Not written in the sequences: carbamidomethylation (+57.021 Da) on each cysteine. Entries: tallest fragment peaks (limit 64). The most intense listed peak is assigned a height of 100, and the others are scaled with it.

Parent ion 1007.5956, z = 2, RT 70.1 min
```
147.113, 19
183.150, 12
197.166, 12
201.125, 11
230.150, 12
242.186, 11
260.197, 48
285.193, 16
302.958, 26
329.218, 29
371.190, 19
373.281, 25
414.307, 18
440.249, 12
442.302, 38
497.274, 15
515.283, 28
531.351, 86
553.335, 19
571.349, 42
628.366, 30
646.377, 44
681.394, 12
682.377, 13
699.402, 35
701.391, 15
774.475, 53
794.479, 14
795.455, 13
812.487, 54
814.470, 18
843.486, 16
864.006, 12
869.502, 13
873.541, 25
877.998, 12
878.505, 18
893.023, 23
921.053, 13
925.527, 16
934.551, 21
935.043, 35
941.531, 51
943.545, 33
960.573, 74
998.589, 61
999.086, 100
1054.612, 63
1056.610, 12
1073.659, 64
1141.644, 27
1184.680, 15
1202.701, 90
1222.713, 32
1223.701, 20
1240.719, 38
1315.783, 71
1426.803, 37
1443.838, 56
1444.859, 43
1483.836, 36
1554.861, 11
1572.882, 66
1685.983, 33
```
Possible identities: {"KTVLEQLELSVKDGTILK": "firm"}
Mods: none; Intensity explained: 88%; Bond coverage: 16 of 17; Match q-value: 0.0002; Protein match: Histone acetyltransferase KAT6A (KAT6A, Q92794); Position in protein: 45-62; Organism: Homo sapiens; Measured neutral mass: 2013.177 Da; Order not fixed by the main ion series: G14-T15
Explained peaks: 147.113: y1; 201.125: int. TV; 230.150: b2; 242.186: y2-H2O; 260.197: y2; 329.218: b3; 371.190: int. LEQ; 373.281: y3; 414.307: a4; 442.302: b4; 531.351: y5; 553.335: b5-H2O; 571.349: b5; 628.366: y6-H2O; 646.377: y6; 681.394: b6-H2O; 682.377: b6-NH3; 699.402: b6; 774.475: y7; 794.479: b7-H2O; 795.455: b7-NH3; 812.487: b7; 843.486: y15++; 873.541: y8; 877.998: b16++; 878.505: b16++ iso1; 893.023: y16++; 925.527: b17-H2O++; 934.551: b17++; 935.043: y17-NH3++; 941.531: b8; 943.545: y17++; 960.573: y9; 998.589: precursor-H2O++; 999.086: precursor-NH3++; 1054.612: b9; 1073.659: y10; 1141.644: b10; 1184.680: y11-H2O; 1202.701: y11; 1222.713: b11-H2O; 1223.701: b11-NH3; 1240.719: b11; 1315.783: y12; 1426.803: y13-NH3; 1443.838: y13; 1483.836: b13; 1554.861: y14-H2O; 1572.882: y14; 1685.983: y15

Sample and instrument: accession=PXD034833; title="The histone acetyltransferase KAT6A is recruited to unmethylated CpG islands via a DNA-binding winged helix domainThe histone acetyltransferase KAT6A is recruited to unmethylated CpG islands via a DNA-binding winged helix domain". Organism of origin: Homo sapiens. Recorded for this sample: strain: HEK293; material: cells; extract: FLAG immunoprecipitation. Digestion: trypsin. How were the spectra acquired? On Q Exactive HF, using HCD.